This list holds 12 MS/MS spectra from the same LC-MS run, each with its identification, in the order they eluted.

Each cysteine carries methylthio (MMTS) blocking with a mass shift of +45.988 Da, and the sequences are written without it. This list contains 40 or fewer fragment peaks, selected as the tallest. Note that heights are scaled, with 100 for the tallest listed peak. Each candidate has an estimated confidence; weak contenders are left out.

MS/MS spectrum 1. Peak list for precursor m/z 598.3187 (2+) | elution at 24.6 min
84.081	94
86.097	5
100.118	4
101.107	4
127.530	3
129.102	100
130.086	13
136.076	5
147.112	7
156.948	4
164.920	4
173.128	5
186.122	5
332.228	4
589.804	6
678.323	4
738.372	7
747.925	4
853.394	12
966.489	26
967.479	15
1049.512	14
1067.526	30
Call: KTLDENYGKK
Probability: 99%
Close rivals: none close
Labelled peaks: 84.081 -> imm. K-17, 86.097 -> imm. L/I, 101.107 -> a1, 129.102 -> y1-18, 130.086 -> y1-17, 136.076 -> imm. Y, 147.112 -> y1, 332.228 -> y3, 589.804 -> parent-17(2+), 738.372 -> y6, 853.394 -> y7, 966.489 -> y8, 1049.512 -> b9, 1067.526 -> y9

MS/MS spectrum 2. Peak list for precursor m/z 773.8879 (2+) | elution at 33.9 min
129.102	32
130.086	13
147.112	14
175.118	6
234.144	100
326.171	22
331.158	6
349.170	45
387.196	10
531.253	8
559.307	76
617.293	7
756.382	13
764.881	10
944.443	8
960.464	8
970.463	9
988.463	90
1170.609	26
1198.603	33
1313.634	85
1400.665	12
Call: TERPQSSTTPIDSK
Probability: 90%
Close rivals: none close
Labelled peaks: 129.102 -> y1-18, 130.086 -> y1-17, 147.112 -> y1, 234.144 -> y2, 326.171 -> int PID, 331.158 -> y3-18, 349.170 -> y3, 387.196 -> b3, 559.307 -> y5, 764.881 -> parent-18(2+), 960.464 -> a9, 970.463 -> b9-18, 988.463 -> b9, 1170.609 -> a11, 1198.603 -> b11, 1313.634 -> b12, 1400.665 -> b13

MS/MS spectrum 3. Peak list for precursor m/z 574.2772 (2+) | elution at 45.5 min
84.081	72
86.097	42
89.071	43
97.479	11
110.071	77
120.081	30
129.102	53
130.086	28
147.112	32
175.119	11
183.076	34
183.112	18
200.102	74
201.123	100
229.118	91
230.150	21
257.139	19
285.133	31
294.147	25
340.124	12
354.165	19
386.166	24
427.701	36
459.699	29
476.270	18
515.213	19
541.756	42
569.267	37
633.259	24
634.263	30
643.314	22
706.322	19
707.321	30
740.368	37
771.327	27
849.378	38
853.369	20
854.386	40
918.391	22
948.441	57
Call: AQVDEETLDK
Probability: 90%
Close rivals: none close
Labelled peaks: 84.081 -> imm. K-17, 86.097 -> imm. L/I, 129.102 -> y1-18, 130.086 -> y1-17, 147.112 -> y1, 183.076 -> b2-17, 200.102 -> b2, 476.270 -> y4, 849.378 -> y7, 948.441 -> y8

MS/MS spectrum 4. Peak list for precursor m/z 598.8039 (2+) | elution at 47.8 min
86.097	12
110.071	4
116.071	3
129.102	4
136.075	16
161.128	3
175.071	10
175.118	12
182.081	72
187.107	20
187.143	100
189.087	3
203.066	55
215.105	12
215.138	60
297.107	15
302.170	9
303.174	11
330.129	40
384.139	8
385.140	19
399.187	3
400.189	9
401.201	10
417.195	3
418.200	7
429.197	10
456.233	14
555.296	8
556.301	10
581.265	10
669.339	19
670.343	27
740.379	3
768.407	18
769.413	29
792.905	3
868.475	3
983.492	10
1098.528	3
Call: VDDVVNVSGHR
Probability: 99%
Close rivals: none close
Labelled peaks: 110.071 -> imm. H, 175.118 -> y1, 187.107 -> a2, 215.105 -> b2, 330.129 -> b3, 401.201 -> a4, 429.197 -> b4, 456.233 -> y4, 555.296 -> y5, 669.339 -> y6, 768.407 -> y7

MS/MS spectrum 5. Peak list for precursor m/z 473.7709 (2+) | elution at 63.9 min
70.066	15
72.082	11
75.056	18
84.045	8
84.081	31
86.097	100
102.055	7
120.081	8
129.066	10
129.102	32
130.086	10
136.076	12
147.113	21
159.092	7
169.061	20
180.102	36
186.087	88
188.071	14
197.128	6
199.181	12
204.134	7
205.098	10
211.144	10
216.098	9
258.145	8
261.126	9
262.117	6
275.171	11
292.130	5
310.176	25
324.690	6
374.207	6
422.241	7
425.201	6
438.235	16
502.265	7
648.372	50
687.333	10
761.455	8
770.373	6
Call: GQIPLYQK
Probability: 99%
Close rivals: none close
Labelled peaks: 70.066 -> imm. P, 84.045 -> imm. Q-17, 84.081 -> imm. K-17, 86.097 -> imm. L/I, 129.102 -> y1-18, 130.086 -> y1-17, 136.076 -> imm. Y, 147.113 -> y1, 169.061 -> b2-17, 186.087 -> b2, 211.144 -> int IP, 258.145 -> y2-17, 275.171 -> y2, 292.130 -> int YQ, 324.690 -> y5(2+), 374.207 -> int PLY, 438.235 -> y3, 502.265 -> int PLYQ, 648.372 -> y5, 761.455 -> y6

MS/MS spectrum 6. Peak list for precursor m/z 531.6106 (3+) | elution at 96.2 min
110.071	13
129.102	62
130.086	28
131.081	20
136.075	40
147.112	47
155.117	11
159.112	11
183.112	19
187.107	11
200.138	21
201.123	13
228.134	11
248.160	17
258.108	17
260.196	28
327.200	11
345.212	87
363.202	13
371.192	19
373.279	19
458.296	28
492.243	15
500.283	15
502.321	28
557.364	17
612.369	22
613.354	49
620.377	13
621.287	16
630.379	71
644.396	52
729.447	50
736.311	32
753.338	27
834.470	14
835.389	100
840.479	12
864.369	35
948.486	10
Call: KYAEEDQVQELLK
Probability: 99%
Close rivals: none close
Labelled peaks: 129.102 -> y1-18, 130.086 -> y1-17, 136.075 -> imm. Y, 147.112 -> y1, 200.138 -> int QV-28, 228.134 -> int QV, 258.108 -> int QE, 260.196 -> y2, 363.202 -> b3, 371.192 -> int QEL, 373.279 -> y3, 492.243 -> b4, 502.321 -> y4, 612.369 -> y5-18, 613.354 -> y5-17, 621.287 -> b5, 630.379 -> y5, 729.447 -> y6, 736.311 -> b6, 840.479 -> y7-17, 864.369 -> b7

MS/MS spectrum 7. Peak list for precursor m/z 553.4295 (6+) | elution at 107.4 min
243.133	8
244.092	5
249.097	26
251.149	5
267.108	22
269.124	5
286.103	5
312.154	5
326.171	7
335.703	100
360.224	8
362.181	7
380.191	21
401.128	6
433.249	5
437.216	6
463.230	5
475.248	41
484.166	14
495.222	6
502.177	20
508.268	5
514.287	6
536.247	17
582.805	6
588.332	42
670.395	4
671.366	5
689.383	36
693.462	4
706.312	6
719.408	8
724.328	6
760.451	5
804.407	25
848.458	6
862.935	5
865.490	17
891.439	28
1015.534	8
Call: EHLTEGGNM[Oxidation]AFHNHLNDFAHIEDPLERR
Probability: 90%
Close rivals: none close
Labelled peaks: 244.092 -> int EGG, 249.097 -> b2-18, 267.108 -> b2, 326.171 -> int DPL, 335.703 -> y5(2+), 362.181 -> b3-18, 380.191 -> b3, 463.230 -> b4-18, 495.222 -> int HIED, 514.287 -> y8(2+), 582.805 -> y9(2+), 670.395 -> y5, 706.312 -> b7-18, 724.328 -> b7, 862.935 -> y14(2+)

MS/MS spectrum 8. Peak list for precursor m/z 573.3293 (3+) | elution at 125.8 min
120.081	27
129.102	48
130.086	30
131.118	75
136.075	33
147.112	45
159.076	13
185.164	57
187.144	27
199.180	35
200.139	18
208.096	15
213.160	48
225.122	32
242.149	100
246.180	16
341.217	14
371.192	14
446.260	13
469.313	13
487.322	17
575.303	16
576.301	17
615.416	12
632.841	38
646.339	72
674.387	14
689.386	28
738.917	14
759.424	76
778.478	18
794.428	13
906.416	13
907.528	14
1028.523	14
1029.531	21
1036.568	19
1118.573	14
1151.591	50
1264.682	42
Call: LQVLLDEEYKQLVK
Probability: 99%
Close rivals: none close
Labelled peaks: 129.102 -> y1-18, 130.086 -> y1-17, 136.075 -> imm. Y, 147.112 -> y1, 185.164 -> int VL-28, 213.160 -> int VL, 225.122 -> b2-17, 242.149 -> b2, 246.180 -> y2, 341.217 -> b3, 469.313 -> y4-18, 487.322 -> y4, 576.301 -> y9(2+), 615.416 -> y5, 632.841 -> y10(2+), 689.386 -> y11(2+), 738.917 -> y12(2+), 778.478 -> y6, 794.428 -> b7-17, 907.528 -> y7, 1036.568 -> y8, 1151.591 -> y9, 1264.682 -> y10

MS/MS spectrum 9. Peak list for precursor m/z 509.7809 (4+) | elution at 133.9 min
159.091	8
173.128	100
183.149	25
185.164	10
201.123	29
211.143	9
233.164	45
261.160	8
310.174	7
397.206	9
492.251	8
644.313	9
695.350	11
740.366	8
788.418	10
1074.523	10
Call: TVLFPIKYHEIWQAYK
Probability: 90%
Close rivals: none close
Labelled peaks: 159.091 -> imm. W, 173.128 -> a2, 183.149 -> int PI-28, 201.123 -> b2, 211.143 -> int PI, 233.164 -> int LF-28, 261.160 -> int LF, 310.174 -> y2, 695.350 -> y5, 788.418 -> y12(2+)

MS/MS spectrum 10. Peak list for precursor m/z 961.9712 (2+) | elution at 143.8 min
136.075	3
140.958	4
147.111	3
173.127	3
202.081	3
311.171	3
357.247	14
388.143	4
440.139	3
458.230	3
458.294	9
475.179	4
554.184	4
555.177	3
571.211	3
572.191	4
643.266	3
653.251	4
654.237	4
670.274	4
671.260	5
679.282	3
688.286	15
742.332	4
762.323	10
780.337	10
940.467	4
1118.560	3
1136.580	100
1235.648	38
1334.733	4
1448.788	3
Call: SDANSNVVPVGCLYTPLK
Probability: 99%
Close rivals: none close
Labelled peaks: 136.075 -> imm. Y, 147.111 -> y1, 202.081 -> int NS, 357.247 -> y3, 388.143 -> b4, 458.294 -> y4, 475.179 -> b5, 571.211 -> b6-18, 572.191 -> b6-17, 670.274 -> b7-18, 671.260 -> b7-17, 688.286 -> b7, 940.467 -> y8, 1118.560 -> y10-18, 1136.580 -> y10, 1235.648 -> y11, 1334.733 -> y12, 1448.788 -> y13

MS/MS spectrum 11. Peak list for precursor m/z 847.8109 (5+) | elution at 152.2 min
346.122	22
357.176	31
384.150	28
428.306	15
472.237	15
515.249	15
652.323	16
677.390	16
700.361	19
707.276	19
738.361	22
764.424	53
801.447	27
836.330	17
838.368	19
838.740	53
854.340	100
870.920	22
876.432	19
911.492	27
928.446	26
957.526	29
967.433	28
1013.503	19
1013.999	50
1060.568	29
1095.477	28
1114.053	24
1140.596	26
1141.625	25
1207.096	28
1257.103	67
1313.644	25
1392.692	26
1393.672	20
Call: IVTEDCFLQIDQSAITGESLAVDKHYGDQTFSSSTVKR
Probability: 90%
Close rivals: none close
Labelled peaks: 346.122 -> int TED, 357.176 -> int QID, 652.323 -> y17(3+), 677.390 -> y6, 707.276 -> b6, 738.361 -> y13(2+), 764.424 -> y7, 836.330 -> b7-18, 854.340 -> b7, 870.920 -> y15(2+), 911.492 -> y8, 928.446 -> y16(2+), 967.433 -> b8, 1013.503 -> y18(2+), 1095.477 -> b9, 1140.596 -> y10, 1257.103 -> y23(2+), 1313.644 -> y24(2+), 1392.692 -> y26(2+)

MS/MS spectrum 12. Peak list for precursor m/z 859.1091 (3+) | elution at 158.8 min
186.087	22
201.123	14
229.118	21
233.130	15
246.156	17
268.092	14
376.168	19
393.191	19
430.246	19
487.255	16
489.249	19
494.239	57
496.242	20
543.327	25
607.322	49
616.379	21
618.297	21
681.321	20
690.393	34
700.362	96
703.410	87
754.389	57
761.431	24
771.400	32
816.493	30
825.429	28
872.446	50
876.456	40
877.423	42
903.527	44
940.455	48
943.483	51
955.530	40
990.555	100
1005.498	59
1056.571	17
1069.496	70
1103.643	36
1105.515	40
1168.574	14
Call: NAPSPDVGSVGQESFLSSISNTLIR
Probability: 90%
Close rivals: none close
Labelled peaks: 186.087 -> b2, 496.242 -> int PSPDV, 616.379 -> y5, 681.321 -> b7, 703.410 -> y6, 816.493 -> y7, 903.527 -> y8, 990.555 -> y9, 1103.643 -> y10

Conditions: The biological source of the sample is Saccharomyces cerevisiae. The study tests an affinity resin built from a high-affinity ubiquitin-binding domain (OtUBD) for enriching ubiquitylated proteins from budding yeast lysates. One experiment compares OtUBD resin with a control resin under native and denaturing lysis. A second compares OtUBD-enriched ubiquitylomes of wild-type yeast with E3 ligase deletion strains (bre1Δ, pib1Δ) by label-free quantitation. Sample details: material: whole cell lysate, affinity pulldown eluate; medium: YPD; time: mid-exponential phase. For digestion, trypsin was used. Instrument: Q Exactive.